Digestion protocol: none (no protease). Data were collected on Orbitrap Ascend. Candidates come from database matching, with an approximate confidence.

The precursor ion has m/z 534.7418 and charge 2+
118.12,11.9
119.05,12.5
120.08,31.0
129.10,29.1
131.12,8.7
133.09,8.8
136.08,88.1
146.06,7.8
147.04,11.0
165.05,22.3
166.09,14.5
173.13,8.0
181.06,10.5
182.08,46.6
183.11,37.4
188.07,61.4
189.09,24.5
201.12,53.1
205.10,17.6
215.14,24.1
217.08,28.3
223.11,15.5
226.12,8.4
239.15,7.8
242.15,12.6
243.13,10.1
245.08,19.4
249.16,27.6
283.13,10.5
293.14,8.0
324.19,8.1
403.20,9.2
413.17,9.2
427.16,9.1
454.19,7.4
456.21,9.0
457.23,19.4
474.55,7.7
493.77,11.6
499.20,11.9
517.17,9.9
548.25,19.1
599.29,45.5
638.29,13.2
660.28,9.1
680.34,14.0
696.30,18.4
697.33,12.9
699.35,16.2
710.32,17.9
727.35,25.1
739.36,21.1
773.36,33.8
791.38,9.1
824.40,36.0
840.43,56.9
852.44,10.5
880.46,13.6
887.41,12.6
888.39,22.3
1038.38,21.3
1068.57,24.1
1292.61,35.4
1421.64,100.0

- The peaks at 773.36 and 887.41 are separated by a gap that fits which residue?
  The residue matching the gap of 114.05 is asparagine (N), residue mass 114.04.

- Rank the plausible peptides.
  - DEFRPQNY | highly likely, 95%

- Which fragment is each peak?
  182.08 (y1 +Y), 824.40 (y6), 245.08 (b2 +DE), 548.25 (b4 +FR), 773.36 (b6 +PQ), 887.41 (b7 +N), 217.08 (a2), 120.08 (immonium F), 136.08 (immonium Y)

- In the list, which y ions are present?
  y1 and y6.

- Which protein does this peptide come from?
  Chromodomain-helicase-DNA-binding protein 2 (CHD2, O14647), residues 1729 to 1736.

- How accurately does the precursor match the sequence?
  Against the calculated m/z of 534.7409, the error is +1.7 ppm.